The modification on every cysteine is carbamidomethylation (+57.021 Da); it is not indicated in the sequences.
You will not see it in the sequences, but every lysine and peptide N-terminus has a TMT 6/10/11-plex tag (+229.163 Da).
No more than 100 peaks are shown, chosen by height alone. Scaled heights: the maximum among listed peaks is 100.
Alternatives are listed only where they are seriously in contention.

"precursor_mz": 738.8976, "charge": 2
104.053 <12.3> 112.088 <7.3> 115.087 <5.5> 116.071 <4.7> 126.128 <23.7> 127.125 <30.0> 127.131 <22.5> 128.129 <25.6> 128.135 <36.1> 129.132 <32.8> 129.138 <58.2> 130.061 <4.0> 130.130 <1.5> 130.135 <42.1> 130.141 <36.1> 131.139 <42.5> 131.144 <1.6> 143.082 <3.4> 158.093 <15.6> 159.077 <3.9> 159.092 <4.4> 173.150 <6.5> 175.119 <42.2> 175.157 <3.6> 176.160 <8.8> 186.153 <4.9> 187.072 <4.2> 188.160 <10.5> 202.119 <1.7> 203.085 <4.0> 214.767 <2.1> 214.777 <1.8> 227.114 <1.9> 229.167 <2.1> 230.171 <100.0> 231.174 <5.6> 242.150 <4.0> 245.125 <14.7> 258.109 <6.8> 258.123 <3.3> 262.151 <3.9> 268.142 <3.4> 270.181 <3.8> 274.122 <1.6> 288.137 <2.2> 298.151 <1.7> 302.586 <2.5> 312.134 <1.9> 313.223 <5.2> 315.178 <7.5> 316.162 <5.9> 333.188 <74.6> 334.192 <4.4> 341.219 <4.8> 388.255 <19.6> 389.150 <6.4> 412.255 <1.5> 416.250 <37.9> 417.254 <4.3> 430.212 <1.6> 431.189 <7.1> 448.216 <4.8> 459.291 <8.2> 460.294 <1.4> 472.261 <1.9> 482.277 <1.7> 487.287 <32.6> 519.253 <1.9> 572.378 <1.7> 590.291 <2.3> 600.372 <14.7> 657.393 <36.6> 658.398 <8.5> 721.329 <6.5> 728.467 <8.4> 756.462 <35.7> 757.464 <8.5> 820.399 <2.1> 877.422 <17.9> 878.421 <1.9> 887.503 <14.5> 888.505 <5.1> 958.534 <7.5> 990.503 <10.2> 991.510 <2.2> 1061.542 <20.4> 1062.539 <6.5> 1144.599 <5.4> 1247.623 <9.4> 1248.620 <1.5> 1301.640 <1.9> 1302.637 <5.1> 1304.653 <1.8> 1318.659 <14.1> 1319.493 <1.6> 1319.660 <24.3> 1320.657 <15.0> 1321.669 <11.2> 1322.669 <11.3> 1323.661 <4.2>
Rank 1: WALGVMAADASR, very strong, 99%
Chemical formula: C62[13C]4H106N17[15N]O18S | Bonds covered: 11 of 11 | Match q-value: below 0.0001 | Protein's organism: Mus musculus | Neutral mass: 1475.781 Da | Order taken from the database: none
Peak annotations: whole tag at 230.17, y3 at 333.19, reporter ion at 129.14, reporter ion at 131.14, y1 at 175.12, reporter ion at 130.14, b1 at 416.25, b4 at 657.39, reporter ion at 130.14, reporter ion at 128.14, b5 at 756.46, reporter ion at 129.13, b2 at 487.29, reporter ion at 127.13, reporter ion at 128.13, reporter ion at 126.13, reporter ion at 127.13, y11 at 1061.54, a1 at 388.26, y9 at 877.42, y1-NH3 at 158.09, b3 at 600.37, y2-NH3 at 245.13, b6 at 887.50, Imm-M at 104.05, y10 at 990.50, b4 13C at 658.40, b5 13C at 757.46, a5 at 728.47, a2 at 459.29, b7 at 958.53, y3-H2O at 315.18, Imm-R-NH3 at 112.09, y4-NH3 at 431.19, int. AAD at 258.11, y11 13C at 1062.54, y7 at 721.33, int. MAAD at 389.15, y3-NH3 at 316.16, whole tag 13C at 231.17, int. AA-CO at 115.09, b9 at 1144.60, b6 13C at 888.51, y4 at 448.22, int. ALGV at 341.22, Imm-W at 159.09, y3 13C at 334.19, b1 13C at 417.25, int. AD at 187.07, int. MA at 203.09, int. ALG at 242.15, y2 at 262.15, int. AS at 159.08, int. LGV at 270.18, int. AA at 143.08, y6 at 590.29, y10 13C at 991.51, int. GVM at 288.14, y8 at 820.40, y9 13C at 878.42, y5 at 519.25, a3 at 572.38, reporter ion at 131.14, int. MAA at 274.12, reporter ion at 130.13, a2 13C at 460.29

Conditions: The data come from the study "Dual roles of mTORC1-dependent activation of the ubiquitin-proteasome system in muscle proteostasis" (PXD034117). The sample material stems from Mus musculus. The sample: material: skeletal muscle. Digestion: trypsin. Spectra from Q Exactive HF.